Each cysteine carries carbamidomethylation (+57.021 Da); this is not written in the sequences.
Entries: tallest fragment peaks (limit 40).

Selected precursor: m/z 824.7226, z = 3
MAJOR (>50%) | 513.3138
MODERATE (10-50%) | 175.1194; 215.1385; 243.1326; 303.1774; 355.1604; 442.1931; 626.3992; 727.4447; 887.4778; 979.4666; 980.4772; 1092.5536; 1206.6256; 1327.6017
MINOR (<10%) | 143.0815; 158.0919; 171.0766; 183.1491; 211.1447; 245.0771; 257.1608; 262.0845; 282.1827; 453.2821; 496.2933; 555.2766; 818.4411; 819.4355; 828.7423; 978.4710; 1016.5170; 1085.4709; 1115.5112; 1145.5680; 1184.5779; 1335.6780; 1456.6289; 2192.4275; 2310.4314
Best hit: LETCFLRYEDEECTLPIAGR 0.90
Molecular formula: C106H166N28O36S2
Calculated mass: 2471.1461 Da
Mass error: -0.1 ppm
Share of listed intensity explained: 69%
Bonds covered: 9 of 19
Protein's organism: Homo sapiens
Precursor neutral mass: 2471.146 Da
Stretches of unproven order: L1-E2, T3-D10, P16-I17, A18-G19
Fragment assignments:
* 175.1194 = y1+ +R
* 303.1774 = y3+ +AG
* 513.3138 = y5+ +PI
* 257.1608 = y5++
* 626.3992 = y6+ +L
* 727.4447 = y7+ +T
* 887.4778 = y8+ +C
* 1016.5170 = y9+ +E
* 1145.5680 = y10+ +E
* 1115.5112 = y18++
* 243.1326 = b2+ +LE
* 1327.6017 = b10+
* 1456.6289 = b11+ +E
* 158.0919 = y1-NH3+
* 496.2933 = y5-NH3+
* 215.1385 = a2+
* 183.1491 = internal-LP-CO
* 211.1447 = internal-LP
* 245.0771 = internal-ED
* 262.0845 = internal-TC
* 282.1827 = internal-PIA
Further peaks fit a co-eluting peptide: SPQELLCGASLISDR, 2+, precursor 823.41. Ions: b4+ 442.1931, b5+ 555.2766, y8+ 818.4411, y9+ 978.4710

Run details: Organism: Homo sapiens. Sample details: clinical group: healthy. Enzymatic digestion was performed using trypsin. How were the spectra acquired? On Q Exactive, using HCD.